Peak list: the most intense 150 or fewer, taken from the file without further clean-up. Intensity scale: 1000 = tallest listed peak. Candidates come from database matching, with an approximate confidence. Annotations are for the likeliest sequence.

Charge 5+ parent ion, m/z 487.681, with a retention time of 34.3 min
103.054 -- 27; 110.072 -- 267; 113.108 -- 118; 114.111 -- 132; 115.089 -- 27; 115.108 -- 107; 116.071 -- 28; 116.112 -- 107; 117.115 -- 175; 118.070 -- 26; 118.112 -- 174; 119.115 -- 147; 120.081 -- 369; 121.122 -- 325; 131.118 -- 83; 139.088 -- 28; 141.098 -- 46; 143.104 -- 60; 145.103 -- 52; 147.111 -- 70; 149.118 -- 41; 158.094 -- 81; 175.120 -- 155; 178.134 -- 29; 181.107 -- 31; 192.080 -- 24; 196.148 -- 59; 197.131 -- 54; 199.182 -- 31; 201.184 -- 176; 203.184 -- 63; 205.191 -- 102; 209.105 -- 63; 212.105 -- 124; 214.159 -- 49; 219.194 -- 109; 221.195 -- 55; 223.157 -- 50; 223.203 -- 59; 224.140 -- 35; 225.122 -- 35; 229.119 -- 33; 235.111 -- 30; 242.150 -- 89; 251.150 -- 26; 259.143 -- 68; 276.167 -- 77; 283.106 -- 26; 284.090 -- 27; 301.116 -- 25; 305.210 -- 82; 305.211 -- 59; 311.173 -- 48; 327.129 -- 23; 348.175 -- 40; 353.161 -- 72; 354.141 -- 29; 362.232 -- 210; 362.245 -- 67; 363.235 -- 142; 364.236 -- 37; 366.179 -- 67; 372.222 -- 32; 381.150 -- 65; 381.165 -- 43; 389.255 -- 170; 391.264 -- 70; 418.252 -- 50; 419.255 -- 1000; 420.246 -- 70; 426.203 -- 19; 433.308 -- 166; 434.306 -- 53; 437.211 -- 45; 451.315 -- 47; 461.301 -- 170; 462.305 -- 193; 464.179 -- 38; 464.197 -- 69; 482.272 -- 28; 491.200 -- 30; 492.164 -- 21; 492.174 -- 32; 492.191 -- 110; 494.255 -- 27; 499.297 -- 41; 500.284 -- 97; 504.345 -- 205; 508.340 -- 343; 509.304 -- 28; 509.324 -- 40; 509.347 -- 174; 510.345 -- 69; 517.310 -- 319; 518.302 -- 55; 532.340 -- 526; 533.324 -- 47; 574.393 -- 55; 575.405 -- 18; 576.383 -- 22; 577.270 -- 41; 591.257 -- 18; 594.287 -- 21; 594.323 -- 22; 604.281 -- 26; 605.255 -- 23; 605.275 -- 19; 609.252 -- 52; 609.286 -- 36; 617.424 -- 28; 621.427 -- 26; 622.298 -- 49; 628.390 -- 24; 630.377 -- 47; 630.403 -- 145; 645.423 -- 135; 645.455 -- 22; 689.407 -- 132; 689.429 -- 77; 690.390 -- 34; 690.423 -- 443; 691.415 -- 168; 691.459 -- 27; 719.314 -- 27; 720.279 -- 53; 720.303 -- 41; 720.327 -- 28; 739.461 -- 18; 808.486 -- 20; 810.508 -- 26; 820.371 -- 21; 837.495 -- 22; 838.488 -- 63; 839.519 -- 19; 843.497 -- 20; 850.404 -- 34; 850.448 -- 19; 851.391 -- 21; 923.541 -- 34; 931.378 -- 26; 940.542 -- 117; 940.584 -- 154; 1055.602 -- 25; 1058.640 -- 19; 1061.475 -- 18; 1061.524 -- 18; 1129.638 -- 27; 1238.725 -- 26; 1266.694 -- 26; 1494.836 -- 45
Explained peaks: y1 +R = 175.12 | y2 +T = 276.17 | y3 +L = 389.26 | y4 +Q = 517.31 | y5 +L = 630.40 | y7 +NV = 843.50 | y8 +P = 940.54 | y9 +D = 1055.60 | b1 +(+304.21)-N = 419.26 | b2 +L = 532.34 | b3 +I = 645.42 | b8 = 1129.64 | b9 +H = 1266.69 | b10++ +I = 690.39 | b11 +D = 1494.84 | y1-NH3 = 158.09 | y2-NH3 = 259.14 | y3-NH3 = 372.22 | y4-H2O = 499.30 | y4-NH3 = 500.28 | y8-NH3 = 923.54 | b3-NH3 = 628.39 | a1 = 391.26 | a2 = 504.35 | a3 = 617.42 | a9 = 1238.73 | internal-QGD = 301.12 | internal-PNV = 311.17 | internal-DPN = 327.13 | internal-HID = 366.18 | internal-GDAH = 381.15 | internal-DAHI = 437.21 | imm H = 110.07 | intact tag = 305.21 | reporter = 113.11 | reporter = 114.11 | reporter = 115.11 | reporter = 116.11 | reporter = 117.12 | reporter = 118.11 | reporter = 119.12 | reporter = 121.12
Matches:
- (+304.21)-NLILQGDAHIDPNVLQLTR [confident]
PTMs: an iTRAQ 8-plex tag on the N-terminus
Chemical formula: C100[13C]7H180N31[15N]O32
Calculated mass: 2433.3647 Da
Matched intensity: 44%
Bond coverage: 13 of 18
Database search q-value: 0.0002
Measured neutral mass: 2433.369 Da
Residues whose order the peaks leave open: L4-A8, N13-V14

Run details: The sample originates from Arachis hypogaea. Sample details: run type: fraction series; material: shell; extract: high-pH reversed-phase peptide fraction; itraq channels: mixed treatment conditions. Proteins were subjected to digestion with trypsin. Instrument: TripleTOF 5600.